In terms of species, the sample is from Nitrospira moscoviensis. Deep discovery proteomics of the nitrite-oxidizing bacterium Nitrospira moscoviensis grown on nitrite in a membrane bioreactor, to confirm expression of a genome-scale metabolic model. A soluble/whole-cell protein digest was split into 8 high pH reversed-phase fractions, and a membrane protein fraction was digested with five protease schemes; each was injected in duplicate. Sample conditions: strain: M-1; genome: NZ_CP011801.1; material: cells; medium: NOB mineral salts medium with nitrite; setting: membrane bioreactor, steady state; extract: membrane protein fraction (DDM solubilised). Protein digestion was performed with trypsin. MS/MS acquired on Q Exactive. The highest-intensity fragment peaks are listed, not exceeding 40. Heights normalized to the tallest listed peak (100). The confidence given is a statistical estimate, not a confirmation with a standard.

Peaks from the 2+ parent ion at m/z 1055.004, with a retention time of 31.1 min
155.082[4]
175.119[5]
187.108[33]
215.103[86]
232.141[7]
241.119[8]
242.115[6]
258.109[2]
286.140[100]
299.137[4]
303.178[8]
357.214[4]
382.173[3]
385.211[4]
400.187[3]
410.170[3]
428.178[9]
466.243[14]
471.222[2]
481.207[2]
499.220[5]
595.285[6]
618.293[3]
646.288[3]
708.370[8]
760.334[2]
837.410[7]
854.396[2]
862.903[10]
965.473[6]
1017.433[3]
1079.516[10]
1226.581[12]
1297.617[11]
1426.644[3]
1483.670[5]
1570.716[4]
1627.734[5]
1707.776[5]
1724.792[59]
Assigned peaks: int. PG 155.082 | y1 175.119 | a2 187.108 | b2 215.103 | y2 232.141 | int. PGS 242.115 | int. QE 258.109 | b3 286.140 | int. PGSG 299.137 | y3 303.178 | a4 357.214 | b4 385.211 | int. PGSGE 428.178 | y4 466.243 | y5 595.285 | y6 708.370 | y7 837.410 | y16++ 862.903 | y8 965.473 | y9 1079.516 | y10 1226.581 | y11 1297.617 | y14 1570.716 | y15 1627.734 | y16-NH3 1707.776 | y16 1724.792
Suggested sequence: DVAVPGSGEAFNQELEYAGR (confidence 99%)
PTMs: none; Formula: C91H137N25O33; Theoretical neutral mass: 2107.9811 Da; Explained intensity: 90%; Bond coverage: 16 of 19; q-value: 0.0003; From protein: succinate dehydrogenase (sdhA, A0A0K2GJI6); Position in protein: 539-558; Organism: Nitrospira moscoviensis; Precursor neutral mass: 2107.993 Da; Residues the ladder does not order: D1-V2, S7-E9